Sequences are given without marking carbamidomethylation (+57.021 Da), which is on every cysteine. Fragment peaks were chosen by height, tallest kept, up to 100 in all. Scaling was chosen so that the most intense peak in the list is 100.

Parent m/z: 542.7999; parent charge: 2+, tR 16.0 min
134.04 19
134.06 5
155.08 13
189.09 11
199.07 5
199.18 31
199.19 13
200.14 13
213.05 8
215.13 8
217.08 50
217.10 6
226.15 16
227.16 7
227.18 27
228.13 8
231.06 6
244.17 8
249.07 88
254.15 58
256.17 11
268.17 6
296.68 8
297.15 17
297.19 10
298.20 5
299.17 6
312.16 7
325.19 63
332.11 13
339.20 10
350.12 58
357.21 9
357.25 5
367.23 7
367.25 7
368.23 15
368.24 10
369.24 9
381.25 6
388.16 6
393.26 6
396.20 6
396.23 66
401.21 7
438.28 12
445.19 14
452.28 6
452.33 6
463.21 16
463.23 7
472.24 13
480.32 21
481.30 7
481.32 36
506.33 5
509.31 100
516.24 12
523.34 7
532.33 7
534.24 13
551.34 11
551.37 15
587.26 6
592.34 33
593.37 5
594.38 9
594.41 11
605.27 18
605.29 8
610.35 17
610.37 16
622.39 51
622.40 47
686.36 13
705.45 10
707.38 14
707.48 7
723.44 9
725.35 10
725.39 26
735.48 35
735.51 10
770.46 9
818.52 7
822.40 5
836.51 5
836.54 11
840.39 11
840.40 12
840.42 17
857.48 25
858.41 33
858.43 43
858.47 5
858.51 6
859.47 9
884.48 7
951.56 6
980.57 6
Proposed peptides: {"ILPGVAALTDD": "confident, 99%"}
Modifications: none
Chemical formula: C48H81N11O17
Intensity explained: 52%
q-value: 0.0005
Protein: Phosphoglycerate kinase (A0A0K0EBE3)
Order taken from the database: P3-G4
Peak assignments: 134.04: y1, 249.07: y2, 350.12: y3, 463.21: y4, 534.24: y5, 605.27: y6, 858.43: y9, 227.18: b2, 381.25: b4, 480.32: b5, 551.37: b6, 622.39: b7, 735.48: b8, 836.51: b9, 951.56: b10, 231.06: y2-H2O, 332.11: y3-H2O, 445.19: y4-H2O, 516.24: y5-H2O, 587.26: y6-H2O, 840.40: y9-H2O, 818.52: b9-H2O, 199.18: a2, 452.33: a5, 707.48: a8, 228.13: GVA internal, 254.15: PGV internal, 256.17: AAL internal, 268.17: LPG internal, 325.19: PGVA internal, 367.23: LPGV internal, 396.23: PGVAA internal, 401.21: ALTD internal, 509.31: PGVAAL internal

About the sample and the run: This sample is of Strongyloides stercoralis origin. Conditions of this sample: material: infective third-stage larvae (iL3); time: 3 days agar plate culture; extract: RapiGest SF in TEAB lysate, tryptic digest. Digest: trypsin. Note that the instrument was TripleTOF 5600.